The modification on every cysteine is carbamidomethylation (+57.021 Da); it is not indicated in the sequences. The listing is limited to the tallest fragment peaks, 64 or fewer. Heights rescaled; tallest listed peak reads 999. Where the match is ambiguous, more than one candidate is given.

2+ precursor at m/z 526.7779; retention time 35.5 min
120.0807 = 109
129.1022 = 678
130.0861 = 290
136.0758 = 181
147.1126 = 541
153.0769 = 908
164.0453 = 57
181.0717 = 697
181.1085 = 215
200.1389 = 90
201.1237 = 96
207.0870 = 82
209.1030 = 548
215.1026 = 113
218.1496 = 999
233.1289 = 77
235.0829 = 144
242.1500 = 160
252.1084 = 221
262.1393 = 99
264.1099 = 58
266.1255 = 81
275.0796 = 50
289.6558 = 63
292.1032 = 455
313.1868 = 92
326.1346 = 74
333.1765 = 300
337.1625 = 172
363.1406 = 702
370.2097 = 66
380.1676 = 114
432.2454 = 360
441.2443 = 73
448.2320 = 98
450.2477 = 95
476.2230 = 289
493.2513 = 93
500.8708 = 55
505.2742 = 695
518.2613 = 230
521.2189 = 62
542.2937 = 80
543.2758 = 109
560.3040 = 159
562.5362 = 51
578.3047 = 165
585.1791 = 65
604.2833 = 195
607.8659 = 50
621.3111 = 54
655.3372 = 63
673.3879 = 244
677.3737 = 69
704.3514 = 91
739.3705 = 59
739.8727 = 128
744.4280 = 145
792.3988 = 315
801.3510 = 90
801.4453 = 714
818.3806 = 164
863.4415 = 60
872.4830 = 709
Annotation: y1-H2O 129.1022 | y1-NH3 130.0861 | y1 147.1126 | a1 153.0769 | b1 181.0717 | y2-H2O 200.1389 | y2-NH3 201.1237 | internal VD 215.1026 | y2 218.1496 | internal LQ 242.1500 | b2 252.1084 | internal ALQ 313.1868 | y3 333.1765 | internal GALQ 370.2097 | b4 380.1676 | y4 432.2454 | b5 493.2513 | precursor-NH3^2 518.2613 | y5-H2O 542.2937 | y5-NH3 543.2758 | y5 560.3040 | b6-NH3 604.2833 | b6 621.3111 | y6 673.3879 | y7 744.4280 | y8 801.4453 | b8-NH3 818.3806 | y9 872.4830
Rank 1: (carb)-HAGALQVDAK (confidence 90%)
Modified residues: carbamylation on the N-terminus; Formula: C44H73N15O15; Monoisotopic mass: 1051.5411 Da; Precursor error: +0.2 ppm; Protein: La-related protein 1-like (LOC113508673, A0A7E5X2W4); Organism: Trichoplusia ni; Measured neutral mass: 1051.541 Da

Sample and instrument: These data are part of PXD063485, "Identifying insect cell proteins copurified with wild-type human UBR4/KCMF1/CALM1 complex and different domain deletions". Taxonomy: Trichoplusia ni. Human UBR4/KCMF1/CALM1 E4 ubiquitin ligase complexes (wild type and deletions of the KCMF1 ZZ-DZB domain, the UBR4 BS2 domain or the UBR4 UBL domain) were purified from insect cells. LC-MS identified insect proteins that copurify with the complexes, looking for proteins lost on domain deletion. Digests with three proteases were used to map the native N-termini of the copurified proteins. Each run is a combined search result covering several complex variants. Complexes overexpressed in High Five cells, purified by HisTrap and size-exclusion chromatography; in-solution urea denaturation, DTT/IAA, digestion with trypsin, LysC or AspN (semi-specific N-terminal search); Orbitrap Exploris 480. Sample conditions: strain: High Five cells; material: purified recombinant human UBR4/KCMF1/CALM1 complex with copurified insect proteins; extract: HisTrap affinity and size-exclusion purification. Protease for the digest: trypsin. Data were collected with HCD fragmentation on Orbitrap Exploris 480.